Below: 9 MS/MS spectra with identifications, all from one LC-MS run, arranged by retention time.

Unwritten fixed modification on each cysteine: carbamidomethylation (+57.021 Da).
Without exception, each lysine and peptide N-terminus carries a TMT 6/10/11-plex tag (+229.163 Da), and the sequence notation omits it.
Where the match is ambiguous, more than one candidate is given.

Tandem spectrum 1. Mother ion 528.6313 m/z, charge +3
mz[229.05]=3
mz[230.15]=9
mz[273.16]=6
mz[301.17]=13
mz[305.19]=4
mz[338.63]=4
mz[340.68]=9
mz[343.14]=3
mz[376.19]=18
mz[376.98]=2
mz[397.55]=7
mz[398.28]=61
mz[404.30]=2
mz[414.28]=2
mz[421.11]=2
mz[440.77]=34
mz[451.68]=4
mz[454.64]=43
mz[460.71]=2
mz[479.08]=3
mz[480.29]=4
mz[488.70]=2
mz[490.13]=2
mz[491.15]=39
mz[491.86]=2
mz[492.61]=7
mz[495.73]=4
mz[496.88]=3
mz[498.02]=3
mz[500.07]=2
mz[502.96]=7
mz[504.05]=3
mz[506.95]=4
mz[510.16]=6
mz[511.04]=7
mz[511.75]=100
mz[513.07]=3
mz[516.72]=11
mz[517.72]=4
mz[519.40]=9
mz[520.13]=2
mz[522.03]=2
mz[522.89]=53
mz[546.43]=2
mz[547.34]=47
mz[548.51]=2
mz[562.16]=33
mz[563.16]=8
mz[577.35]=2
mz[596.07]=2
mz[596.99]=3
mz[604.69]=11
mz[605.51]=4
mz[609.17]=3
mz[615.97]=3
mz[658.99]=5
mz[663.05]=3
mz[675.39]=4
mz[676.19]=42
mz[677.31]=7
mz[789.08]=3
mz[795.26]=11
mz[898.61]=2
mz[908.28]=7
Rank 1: IHEADINADK
ID confidence: firm
Molecular formula: C63[13C]8H116N16[15N]2O22; Calculated mass: 1582.8721 Da
Ions assigned: 340.68 b_4(2+); 343.14 b_1; 376.19 y_1; 398.28 b_5(2+); 454.64 b_6(2+); 491.15 y_2; 511.75 b_7(2+); 547.34 b_8(2+); 562.16 y_3; 563.16 y_3 13C; 604.69 b_9(2+); 609.17 b_3; 676.19 y_4; 677.31 y_4 13C; 795.26 b_5; 908.28 b_6

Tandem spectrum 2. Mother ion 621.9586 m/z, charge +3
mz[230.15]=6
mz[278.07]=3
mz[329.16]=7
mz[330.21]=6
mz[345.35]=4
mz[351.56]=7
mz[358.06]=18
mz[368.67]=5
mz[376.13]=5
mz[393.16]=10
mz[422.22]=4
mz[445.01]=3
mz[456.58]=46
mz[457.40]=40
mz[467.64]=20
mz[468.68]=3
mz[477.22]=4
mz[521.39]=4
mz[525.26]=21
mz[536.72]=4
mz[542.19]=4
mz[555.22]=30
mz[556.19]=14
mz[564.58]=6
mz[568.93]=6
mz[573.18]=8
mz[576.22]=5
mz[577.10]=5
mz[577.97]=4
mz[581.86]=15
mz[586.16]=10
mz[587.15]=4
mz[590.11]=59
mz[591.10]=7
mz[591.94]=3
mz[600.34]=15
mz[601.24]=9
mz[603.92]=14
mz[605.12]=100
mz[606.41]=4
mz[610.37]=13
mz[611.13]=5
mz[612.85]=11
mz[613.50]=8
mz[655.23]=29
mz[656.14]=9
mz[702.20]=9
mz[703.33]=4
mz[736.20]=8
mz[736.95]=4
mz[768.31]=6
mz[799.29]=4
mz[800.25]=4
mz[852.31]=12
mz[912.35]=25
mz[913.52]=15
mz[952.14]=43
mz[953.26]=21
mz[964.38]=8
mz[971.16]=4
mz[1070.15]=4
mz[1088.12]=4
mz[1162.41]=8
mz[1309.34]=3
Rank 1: CSVCSEPIM(ox)PEPGR
ID confidence: firm
Molecular formula: C73[13C]4H127N20[15N]O26S3; Calculated mass: 1862.8528 Da
Ions assigned: 278.07 y_5(2+); 329.16 y_3; 351.56 y_6(2+); 456.58 y_8(2+); 477.22 b_2; 521.39 y_9(2+); 525.26 b_7(2+); 555.22 y_5; 556.19 y_5 13C; 564.58 y_10(2+); 573.18 b_8-18(2+) or b_8-17(2+); 576.22 b_3; 581.86 b_8(2+); 655.23 b_9(2+); 702.20 y_6; 703.33 y_6 13C; 736.20 b_4; 768.31 b_11(2+); 912.35 y_8; 913.52 y_8 13C; 952.14 b_6; 953.26 b_6 13C; 1162.41 b_8; 1309.34 b_9

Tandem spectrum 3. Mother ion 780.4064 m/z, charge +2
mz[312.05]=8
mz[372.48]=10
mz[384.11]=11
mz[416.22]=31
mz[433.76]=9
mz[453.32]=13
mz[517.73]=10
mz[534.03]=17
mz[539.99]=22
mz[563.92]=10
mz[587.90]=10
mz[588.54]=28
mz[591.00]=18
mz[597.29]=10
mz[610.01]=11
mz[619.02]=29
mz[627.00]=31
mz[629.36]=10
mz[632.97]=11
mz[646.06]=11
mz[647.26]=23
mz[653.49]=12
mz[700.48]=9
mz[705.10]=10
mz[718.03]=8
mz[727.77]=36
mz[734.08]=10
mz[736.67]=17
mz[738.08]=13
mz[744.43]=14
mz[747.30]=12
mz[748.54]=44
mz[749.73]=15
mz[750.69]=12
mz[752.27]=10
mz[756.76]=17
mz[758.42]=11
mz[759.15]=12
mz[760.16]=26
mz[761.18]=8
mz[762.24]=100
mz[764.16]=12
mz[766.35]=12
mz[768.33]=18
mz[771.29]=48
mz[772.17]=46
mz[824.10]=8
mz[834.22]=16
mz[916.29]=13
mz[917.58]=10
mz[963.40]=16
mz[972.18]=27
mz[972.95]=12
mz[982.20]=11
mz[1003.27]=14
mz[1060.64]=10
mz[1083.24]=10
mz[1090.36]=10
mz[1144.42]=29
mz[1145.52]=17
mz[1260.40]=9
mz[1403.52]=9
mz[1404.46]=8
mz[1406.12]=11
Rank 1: ADGDCSQPVLLR
ID confidence: good
Molecular formula: C62[13C]4H111N18[15N]O22S; Calculated mass: 1558.7976 Da
Ions assigned: 416.22 b_2; 597.29 y_5; 748.54 b_5; 749.73 b_5 13C; 771.29 parent-18(2+); 963.40 b_7; 1060.64 b_8; 1144.42 y_10; 1145.52 y_10 13C

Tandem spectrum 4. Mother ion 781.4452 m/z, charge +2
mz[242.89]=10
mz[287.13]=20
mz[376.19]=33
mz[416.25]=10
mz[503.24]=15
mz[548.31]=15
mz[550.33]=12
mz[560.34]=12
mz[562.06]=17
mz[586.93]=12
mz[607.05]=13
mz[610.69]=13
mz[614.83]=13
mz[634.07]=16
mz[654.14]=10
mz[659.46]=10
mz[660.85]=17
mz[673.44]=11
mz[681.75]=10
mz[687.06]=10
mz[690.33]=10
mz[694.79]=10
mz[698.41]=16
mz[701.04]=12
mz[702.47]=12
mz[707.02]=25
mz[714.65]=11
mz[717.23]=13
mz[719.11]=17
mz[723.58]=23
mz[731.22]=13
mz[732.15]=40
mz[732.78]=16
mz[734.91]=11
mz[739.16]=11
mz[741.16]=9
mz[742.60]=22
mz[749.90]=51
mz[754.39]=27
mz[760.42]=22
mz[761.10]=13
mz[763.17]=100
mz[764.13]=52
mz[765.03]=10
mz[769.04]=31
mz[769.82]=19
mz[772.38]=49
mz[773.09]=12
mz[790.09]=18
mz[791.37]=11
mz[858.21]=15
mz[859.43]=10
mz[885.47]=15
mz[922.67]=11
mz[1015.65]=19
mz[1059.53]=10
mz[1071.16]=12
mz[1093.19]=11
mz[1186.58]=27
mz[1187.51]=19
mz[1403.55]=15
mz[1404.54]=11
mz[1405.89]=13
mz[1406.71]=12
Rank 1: GESGLVLEGDK
ID confidence: firm
Molecular formula: C62[13C]8H118N14[15N]2O23; Calculated mass: 1560.8765 Da
Ions assigned: 287.13 b_1; 376.19 y_1; 416.25 b_2; 503.24 b_3; 548.31 y_3; 560.34 b_4; 673.44 b_5; 754.39 b_6-18; 885.47 b_7; 1059.53 y_8; 1186.58 b_10; 1187.51 b_10 13C

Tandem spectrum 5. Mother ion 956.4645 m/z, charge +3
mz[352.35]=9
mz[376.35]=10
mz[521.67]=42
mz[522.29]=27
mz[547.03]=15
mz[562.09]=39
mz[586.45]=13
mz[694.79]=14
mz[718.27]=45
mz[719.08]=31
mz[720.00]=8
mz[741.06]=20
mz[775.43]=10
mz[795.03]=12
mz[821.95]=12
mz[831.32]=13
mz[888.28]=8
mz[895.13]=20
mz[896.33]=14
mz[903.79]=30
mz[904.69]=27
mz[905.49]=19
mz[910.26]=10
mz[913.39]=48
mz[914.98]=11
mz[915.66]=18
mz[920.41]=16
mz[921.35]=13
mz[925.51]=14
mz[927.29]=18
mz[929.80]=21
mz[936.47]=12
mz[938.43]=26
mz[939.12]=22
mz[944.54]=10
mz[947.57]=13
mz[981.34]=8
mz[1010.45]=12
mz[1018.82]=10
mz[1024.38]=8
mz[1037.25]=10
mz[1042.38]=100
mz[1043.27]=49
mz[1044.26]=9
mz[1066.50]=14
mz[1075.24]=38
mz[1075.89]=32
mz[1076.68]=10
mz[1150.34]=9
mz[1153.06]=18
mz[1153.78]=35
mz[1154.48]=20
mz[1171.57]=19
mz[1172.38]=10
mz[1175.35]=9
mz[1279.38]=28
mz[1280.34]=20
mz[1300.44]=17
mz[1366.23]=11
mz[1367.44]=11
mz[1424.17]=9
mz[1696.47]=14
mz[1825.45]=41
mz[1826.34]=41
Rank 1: DM(ox)NLTGCLESGGSEEPGGIGVGEK
ID confidence: firm
Molecular formula: C112[13C]8H197N29[15N]2O45S2; Calculated mass: 2866.3730 Da
Ions assigned: 521.67 y_9(2+); 562.09 y_3; 586.45 y_10(2+); 694.79 y_12(2+); 718.27 y_5; 741.06 b_12(2+); 775.43 b_13-18(2+); 795.03 y_15(2+); 831.32 y_6; 888.28 y_7; 913.39 b_15(2+); 915.66 y_17(2+); 927.29 y_8-18; 981.34 b_17-18(2+); 1018.82 b_18(2+); 1024.38 y_19(2+) or y_9-18; 1037.25 b_7; 1042.38 y_9; 1043.27 y_9 13C; 1075.89 b_19(2+); 1150.34 b_8; 1153.78 b_21(2+); 1154.48 y_10-17; 1171.57 y_10; 1172.38 y_10 13C; 1279.38 b_9; 1280.34 b_9 13C; 1300.44 y_11; 1366.23 b_10; 1696.47 b_14; 1825.45 b_15; 1826.34 b_15 13C

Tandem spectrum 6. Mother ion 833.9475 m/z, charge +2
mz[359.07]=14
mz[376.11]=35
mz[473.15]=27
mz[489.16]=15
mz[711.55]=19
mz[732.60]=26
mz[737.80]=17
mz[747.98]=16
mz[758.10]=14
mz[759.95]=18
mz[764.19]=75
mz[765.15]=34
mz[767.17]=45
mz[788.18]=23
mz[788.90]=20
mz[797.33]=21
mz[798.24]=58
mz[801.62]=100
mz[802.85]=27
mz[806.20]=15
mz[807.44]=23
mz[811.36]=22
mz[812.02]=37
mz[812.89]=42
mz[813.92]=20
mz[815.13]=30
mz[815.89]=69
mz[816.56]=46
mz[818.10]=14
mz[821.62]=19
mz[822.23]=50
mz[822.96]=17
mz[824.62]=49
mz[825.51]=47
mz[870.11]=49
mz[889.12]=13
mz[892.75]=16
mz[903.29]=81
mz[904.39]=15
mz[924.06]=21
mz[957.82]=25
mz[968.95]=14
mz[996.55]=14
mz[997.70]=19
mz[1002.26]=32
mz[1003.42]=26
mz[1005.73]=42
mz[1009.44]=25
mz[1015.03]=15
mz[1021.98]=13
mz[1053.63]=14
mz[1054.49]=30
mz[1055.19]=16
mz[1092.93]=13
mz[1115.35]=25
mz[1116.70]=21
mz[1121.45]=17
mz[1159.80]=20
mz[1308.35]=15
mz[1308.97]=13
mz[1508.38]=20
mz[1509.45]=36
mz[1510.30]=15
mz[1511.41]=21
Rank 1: ETQSLDVIFTER
ID confidence: good
Molecular formula: C70[13C]4H120N17[15N]O25; Calculated mass: 1665.8777 Da
Ions assigned: 359.07 b_1; 764.19 y_6; 765.15 y_6 13C; 788.18 b_5; 824.62 parent-18(2+); 903.29 b_6; 904.39 b_6 13C; 1002.26 b_7; 1003.42 b_7 13C; 1115.35 b_8; 1308.35 y_11

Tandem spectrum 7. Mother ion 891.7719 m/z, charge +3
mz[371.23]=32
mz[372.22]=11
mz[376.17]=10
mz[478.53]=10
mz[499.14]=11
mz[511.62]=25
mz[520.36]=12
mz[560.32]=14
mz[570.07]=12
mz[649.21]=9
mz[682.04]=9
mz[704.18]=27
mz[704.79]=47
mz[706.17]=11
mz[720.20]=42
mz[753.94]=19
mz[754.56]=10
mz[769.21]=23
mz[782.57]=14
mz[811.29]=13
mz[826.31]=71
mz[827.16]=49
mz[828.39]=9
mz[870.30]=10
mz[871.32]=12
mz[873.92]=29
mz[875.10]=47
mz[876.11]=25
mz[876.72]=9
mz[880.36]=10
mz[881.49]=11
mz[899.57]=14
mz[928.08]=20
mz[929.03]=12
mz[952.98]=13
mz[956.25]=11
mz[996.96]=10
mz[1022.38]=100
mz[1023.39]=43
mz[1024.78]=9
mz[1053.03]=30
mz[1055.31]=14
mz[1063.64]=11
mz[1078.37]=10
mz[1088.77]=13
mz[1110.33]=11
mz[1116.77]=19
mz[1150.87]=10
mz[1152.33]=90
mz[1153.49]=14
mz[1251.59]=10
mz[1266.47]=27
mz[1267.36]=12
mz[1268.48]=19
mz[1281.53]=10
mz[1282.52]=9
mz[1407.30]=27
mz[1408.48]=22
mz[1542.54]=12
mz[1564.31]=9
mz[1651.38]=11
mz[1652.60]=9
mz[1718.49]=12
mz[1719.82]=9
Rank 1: DSPSSTAFPFPEAGPGEEAAGAPVR
ID confidence: good
Molecular formula: C115[13C]4H178N29[15N]O40; Calculated mass: 2672.2921 Da
Ions assigned: 371.23 y_3; 372.22 y_3 13C; 499.14 y_5; 570.07 y_6; 704.79 y_15(2+); 782.57 b_13(2+); 811.29 b_14(2+); 826.31 y_17(2+); 875.10 b_7; 876.11 b_7 13C; 899.57 y_9 or y_18(2+); 956.25 y_10; 1022.38 b_8; 1023.39 b_8 13C; 1110.33 y_12; 1116.77 b_21(2+); 1152.33 b_22(2+); 1266.47 b_10; 1267.36 b_10 13C

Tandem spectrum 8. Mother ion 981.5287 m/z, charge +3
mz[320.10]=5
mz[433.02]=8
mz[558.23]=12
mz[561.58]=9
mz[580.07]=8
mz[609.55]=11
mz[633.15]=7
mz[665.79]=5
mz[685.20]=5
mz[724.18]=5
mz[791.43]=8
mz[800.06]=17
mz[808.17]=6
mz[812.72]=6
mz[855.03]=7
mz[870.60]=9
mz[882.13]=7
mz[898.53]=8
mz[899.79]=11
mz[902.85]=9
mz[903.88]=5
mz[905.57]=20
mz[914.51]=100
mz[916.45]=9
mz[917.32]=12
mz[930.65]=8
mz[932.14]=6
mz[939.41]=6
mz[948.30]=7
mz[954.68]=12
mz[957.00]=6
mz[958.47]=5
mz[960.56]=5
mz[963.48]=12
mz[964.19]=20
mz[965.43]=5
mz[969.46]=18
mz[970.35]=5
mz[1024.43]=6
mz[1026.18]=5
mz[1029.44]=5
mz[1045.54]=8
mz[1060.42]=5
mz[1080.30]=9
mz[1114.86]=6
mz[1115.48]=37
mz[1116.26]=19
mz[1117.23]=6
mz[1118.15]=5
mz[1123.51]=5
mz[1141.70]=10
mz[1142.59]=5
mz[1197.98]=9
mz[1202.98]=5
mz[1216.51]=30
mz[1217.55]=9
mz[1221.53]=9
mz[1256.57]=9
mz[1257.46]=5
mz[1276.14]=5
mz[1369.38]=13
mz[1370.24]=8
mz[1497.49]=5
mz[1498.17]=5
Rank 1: VQEEAEILDIQTQTPLNDQATK
ID confidence: good
Molecular formula: C121[13C]8H214N30[15N]2O45; Calculated mass: 2941.5650 Da
Ions assigned: 558.23 a_3 or y_8(2+); 791.43 y_5; 800.06 b_12(2+); 855.03 b_13-18(2+); 905.57 y_6 or b_14-18(2+); 914.51 b_14(2+); 963.48 b_15(2+); 1115.48 y_8; 1123.51 b_8-18; 1141.70 b_8; 1142.59 b_8 13C; 1197.98 b_19(2+); 1216.51 y_9; 1217.55 y_9 13C; 1256.57 b_9; 1257.46 b_9 13C

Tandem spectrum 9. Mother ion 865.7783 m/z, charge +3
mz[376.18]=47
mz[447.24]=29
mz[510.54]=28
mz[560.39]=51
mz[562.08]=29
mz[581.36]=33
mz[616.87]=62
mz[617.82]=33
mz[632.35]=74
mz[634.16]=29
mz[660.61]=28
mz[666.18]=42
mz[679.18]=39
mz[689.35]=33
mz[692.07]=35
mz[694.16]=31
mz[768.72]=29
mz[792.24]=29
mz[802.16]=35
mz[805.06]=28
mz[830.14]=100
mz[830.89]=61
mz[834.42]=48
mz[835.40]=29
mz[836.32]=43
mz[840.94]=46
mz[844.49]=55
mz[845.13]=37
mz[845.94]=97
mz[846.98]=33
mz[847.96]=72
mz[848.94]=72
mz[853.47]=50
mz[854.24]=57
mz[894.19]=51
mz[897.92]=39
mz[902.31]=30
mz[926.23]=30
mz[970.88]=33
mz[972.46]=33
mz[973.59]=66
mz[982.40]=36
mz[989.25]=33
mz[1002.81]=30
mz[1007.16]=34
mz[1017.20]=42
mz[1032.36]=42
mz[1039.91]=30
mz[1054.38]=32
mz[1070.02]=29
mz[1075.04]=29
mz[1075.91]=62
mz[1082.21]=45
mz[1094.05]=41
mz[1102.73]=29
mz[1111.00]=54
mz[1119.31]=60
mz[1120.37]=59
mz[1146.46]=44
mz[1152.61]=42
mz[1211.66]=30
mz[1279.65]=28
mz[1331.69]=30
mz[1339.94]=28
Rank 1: GFTEDQLVLVEQNTLM(ox)VEER
ID confidence: good
Molecular formula: C109[13C]4H184N27[15N]O39S; Calculated mass: 2594.3101 Da
Ions assigned: 447.24 y_7(2+); 679.18 y_5; 792.24 y_6; 845.13 y_14(2+); 1331.69 b_10

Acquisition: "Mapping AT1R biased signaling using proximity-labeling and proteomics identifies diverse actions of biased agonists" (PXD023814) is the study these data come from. The material is from Homo sapiens. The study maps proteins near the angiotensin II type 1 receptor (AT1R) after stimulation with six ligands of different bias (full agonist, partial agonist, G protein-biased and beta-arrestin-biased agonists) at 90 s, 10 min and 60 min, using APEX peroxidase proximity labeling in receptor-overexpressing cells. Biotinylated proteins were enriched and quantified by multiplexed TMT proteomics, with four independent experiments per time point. Experimental condition: material: cells (streptavidin-enriched proximity-labeled proteins); genotype: doxycycline-inducible AT1R-APEX overexpression; extract: biotin-streptavidin enrichment; method: TMT multiplexed labeling, Orbitrap. The enzyme used for digestion was trypsin. Fragmentation was done with CID. Fragment m/z values are accurate only to about 0.5.